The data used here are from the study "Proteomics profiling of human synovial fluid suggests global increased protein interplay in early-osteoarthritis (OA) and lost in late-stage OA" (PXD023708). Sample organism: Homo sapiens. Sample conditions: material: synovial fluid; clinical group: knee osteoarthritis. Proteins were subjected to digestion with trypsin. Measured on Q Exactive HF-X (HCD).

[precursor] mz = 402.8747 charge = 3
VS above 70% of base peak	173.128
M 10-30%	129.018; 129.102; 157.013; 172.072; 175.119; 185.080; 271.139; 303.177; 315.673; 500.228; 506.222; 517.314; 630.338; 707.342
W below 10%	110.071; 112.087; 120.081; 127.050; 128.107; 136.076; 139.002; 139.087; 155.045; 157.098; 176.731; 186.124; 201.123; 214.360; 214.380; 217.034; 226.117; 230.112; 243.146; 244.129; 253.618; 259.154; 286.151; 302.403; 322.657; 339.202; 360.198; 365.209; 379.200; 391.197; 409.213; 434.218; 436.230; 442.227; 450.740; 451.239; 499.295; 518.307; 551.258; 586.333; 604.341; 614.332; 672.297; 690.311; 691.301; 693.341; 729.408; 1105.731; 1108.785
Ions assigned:
imm. R-NH3	112.087
imm. F	120.081
y1	175.119
b2-H2O	226.117
b2	244.129
b4 2+	253.618
y4 2+	259.154
y2-NH3	286.151
y2	303.177
b3	391.197
y4-H2O	499.295
b4	506.222
y4	517.314
y5-H2O	586.333
y5	604.341
b6-H2O	672.297
b6	690.311
Top candidate: N[+0.9840]KFDPSLTQR 98%
Chemical formula: C52H83N15O18; Monoisotopic mass: 1205.6041 Da; Mass error: -1.5 ppm; Bond coverage: 7 of 9; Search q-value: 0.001; Source protein: Alpha-2-antiplasmin (SERPINF2, P08697); Protein positions: 243-252; Organism: Homo sapiens; Observed mass: 1205.602 Da